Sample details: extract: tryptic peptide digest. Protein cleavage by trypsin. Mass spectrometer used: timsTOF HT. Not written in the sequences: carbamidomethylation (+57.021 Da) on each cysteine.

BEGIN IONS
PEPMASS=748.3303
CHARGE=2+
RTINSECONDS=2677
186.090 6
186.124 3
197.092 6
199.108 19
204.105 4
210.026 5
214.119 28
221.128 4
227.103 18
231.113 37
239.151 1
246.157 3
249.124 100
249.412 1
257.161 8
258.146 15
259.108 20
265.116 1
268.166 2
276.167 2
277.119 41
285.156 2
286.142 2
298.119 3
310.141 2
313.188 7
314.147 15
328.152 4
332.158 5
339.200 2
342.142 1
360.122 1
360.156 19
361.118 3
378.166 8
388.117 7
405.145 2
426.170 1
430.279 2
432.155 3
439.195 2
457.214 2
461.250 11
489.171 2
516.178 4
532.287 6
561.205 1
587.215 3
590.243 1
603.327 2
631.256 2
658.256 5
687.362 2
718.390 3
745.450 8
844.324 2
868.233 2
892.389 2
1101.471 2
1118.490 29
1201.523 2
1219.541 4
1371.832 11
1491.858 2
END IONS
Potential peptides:
  EFTPECQ[+0.9840]AAWQK | near certain, 99%
Modifications: deamidation on Q7 | Elemental formula: C66H94N16O22S | Error: +0.7 ppm | Explained intensity: 62% | Precursor neutral mass: 1494.646 Da | Stretches of unproven order: E1-F2, P4-E5, C6-Q7, W10-K12
Fragment matches:
| m/z | ion |
|---|---|
| 199.108 | internal-TP |
| 227.103 | internal-PE |
| 249.124 | a2 |
| 257.161 | y2-H2O |
| 258.146 | y2-NH3 |
| 259.108 | b2-H2O |
| 277.119 | b2 |
| 310.141 | internal-TPE-H2O |
| 328.152 | internal-TPE |
| 360.156 | b3-H2O |
| 361.118 | internal-CQ[+0.9840]A |
| 378.166 | b3 |
| 432.155 | internal-CQ[+0.9840]AA |
| 461.250 | y3 |
| 516.178 | internal-PECQ[+0.9840] |
| 532.287 | y4 |
| 587.215 | internal-PECQ[+0.9840]A |
| 603.327 | y5 |
| 892.389 | y7 |
| 1101.471 | y9-NH3 |
| 1118.490 | y9 |
| 1201.523 | y10-H2O |
| 1219.541 | y10 |